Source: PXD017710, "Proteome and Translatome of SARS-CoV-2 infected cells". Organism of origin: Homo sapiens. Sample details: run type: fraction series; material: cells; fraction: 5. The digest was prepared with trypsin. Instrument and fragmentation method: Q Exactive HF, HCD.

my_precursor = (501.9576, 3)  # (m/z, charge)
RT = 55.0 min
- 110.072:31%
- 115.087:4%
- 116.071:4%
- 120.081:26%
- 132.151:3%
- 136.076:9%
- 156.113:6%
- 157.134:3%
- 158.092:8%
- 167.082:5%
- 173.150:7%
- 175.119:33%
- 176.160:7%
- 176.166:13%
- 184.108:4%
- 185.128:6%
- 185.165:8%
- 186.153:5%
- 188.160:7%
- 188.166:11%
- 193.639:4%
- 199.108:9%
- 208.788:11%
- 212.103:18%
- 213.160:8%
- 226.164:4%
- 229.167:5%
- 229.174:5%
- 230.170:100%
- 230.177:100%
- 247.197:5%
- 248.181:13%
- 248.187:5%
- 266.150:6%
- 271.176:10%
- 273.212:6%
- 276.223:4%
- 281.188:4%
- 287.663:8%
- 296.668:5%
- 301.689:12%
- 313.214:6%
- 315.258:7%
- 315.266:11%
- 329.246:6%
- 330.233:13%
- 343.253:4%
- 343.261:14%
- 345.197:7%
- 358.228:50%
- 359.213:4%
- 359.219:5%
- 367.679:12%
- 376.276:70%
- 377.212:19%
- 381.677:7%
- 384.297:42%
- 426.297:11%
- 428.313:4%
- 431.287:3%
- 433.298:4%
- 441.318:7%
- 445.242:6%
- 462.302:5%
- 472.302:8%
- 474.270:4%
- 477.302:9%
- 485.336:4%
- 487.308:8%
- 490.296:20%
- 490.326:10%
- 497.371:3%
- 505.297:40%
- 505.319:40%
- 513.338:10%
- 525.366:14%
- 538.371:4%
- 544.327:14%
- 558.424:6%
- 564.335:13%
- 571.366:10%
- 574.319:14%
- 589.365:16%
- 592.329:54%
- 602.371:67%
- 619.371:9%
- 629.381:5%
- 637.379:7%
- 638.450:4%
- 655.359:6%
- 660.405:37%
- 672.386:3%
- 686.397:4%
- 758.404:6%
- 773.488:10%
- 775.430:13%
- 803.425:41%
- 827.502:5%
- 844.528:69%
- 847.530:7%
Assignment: [TMT6plex]-QFSPNVPEK[TMT6plex]
How sure: 0.99
Modified residues: a TMT 6/10/11-plex tag on the N-terminus and a TMT 6/10/11-plex tag on K9
Chemical formula: C63[13C]8H112N14[15N]2O19
Precursor error: +0.7 ppm
Matched intensity: 39%
Backbone bonds with an ion: 7 of 8
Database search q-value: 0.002
From protein: Indian hedgehog protein (IHH, Q14623)
Order not fixed by the main ion series: P4-N5
Assignments:
immonium F 120.081
intact tag 230.170
y3++ 301.689
a1 330.233
b1 358.228
y1 376.276
a2 477.302
y2-H2O 487.308
b2 505.297
y2 505.319
a3 564.335
b3-H2O 574.319
b3 592.329
y3 602.371
a5 775.430
b5 803.425